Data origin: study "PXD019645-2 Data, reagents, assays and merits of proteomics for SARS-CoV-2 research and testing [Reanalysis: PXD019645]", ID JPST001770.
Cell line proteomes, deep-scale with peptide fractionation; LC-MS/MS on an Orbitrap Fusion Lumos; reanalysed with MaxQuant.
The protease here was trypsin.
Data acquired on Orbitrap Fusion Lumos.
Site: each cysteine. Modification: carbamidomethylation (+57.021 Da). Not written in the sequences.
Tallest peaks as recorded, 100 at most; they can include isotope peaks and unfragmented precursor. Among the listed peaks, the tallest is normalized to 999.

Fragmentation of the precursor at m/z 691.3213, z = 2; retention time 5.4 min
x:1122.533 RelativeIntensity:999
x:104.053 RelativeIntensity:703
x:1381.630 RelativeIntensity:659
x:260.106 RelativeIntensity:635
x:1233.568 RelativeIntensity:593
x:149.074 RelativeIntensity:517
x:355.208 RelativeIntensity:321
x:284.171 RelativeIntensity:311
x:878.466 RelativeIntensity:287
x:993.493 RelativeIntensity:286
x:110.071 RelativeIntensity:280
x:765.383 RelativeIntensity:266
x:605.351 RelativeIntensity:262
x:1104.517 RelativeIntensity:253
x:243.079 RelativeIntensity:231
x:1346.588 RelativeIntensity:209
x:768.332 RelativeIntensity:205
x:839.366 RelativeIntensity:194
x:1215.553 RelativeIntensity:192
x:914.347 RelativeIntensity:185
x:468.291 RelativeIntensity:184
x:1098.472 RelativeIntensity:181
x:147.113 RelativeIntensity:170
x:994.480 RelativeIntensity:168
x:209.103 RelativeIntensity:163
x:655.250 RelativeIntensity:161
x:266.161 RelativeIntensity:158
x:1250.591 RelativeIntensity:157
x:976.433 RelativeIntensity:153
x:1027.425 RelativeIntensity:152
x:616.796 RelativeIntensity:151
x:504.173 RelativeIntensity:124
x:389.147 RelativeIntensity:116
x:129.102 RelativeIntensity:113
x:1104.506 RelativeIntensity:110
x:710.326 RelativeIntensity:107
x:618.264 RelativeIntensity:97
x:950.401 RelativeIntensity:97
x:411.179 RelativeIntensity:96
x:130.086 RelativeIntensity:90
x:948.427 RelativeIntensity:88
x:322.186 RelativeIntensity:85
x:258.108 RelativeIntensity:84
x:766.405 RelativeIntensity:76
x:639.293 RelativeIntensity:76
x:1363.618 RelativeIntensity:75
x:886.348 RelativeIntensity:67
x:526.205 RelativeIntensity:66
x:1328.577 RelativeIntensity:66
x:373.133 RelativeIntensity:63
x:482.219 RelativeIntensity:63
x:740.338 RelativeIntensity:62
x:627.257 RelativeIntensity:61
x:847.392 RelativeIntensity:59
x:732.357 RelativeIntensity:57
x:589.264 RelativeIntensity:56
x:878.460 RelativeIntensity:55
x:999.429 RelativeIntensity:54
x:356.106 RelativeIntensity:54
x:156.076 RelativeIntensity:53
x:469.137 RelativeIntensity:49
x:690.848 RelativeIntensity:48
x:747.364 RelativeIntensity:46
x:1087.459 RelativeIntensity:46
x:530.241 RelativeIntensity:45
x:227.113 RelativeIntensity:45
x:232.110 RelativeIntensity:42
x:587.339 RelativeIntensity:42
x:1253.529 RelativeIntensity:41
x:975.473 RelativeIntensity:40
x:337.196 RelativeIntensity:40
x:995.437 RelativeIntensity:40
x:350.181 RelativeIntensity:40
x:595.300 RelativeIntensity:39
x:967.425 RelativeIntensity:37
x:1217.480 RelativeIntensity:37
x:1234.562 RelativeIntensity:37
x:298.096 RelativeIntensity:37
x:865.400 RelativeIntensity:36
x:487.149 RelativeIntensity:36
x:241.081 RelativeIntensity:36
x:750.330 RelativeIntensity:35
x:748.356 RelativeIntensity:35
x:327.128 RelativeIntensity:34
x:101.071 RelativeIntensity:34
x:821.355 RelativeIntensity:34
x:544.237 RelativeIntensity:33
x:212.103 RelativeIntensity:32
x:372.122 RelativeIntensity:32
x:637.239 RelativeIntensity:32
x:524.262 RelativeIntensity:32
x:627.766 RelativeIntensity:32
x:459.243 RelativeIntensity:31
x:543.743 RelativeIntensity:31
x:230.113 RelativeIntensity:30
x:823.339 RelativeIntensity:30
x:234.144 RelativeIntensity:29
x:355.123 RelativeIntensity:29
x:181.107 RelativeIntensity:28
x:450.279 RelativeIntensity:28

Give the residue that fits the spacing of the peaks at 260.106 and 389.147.
The separation is 129.041, consistent with glutamate (E) at residue mass 129.043.

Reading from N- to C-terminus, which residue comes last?
Lysine, K.

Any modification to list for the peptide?
No.

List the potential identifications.
MQEDLCHIAHK
Conf.: 99%

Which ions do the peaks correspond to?
immonium Q (101.071); immonium M (104.053); immonium H (110.071); y1-H2O (129.102); y1-NH3 (130.086); y1 (147.113); int(AH-CO) (181.107); int(AH) (209.103); int(QE-CO) (230.113); a2 (232.110); b2-NH3 (243.079); int(QE) (258.108); b2 (260.106); y2-H2O (266.161); y2 (284.171); int(CH) (298.096); int(HIA) (322.186); y3-H2O (337.196); int(QED-H2O) (355.123); y3 (355.208); b3-NH3 (372.122); int(QED) (373.133); b3 (389.147); int(LCH) (411.179); y4-H2O (450.279); int(HIAH) (459.243); y4 (468.291); int(CHIA) (482.219); b4-NH3 (487.149); b4 (504.173); int(LCHI) (524.262); int(DLCH) (526.205); y5 (605.351); y10-H2O++ (616.796); b10++ (618.264); y6-NH3 (748.356); y6 (765.383); y7 (878.466); a7 (886.348); b7 (914.347); y8-H2O (975.473); y8 (993.493); b8 (1027.425); b9 (1098.472); y9-H2O (1104.517); y9 (1122.533); y10-NH3 (1233.568); y10-NH3 13C (1234.562); y10 (1250.591); precursor (1381.630)

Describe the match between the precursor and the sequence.
The computed m/z is 691.3212; the error is therefore +0.1 ppm.

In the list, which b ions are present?
b2, b3, b4, b7, b8, b9 and b10.

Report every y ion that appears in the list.
y1, y2, y3, y4, y5, y6, y7, y8, y9 and y10.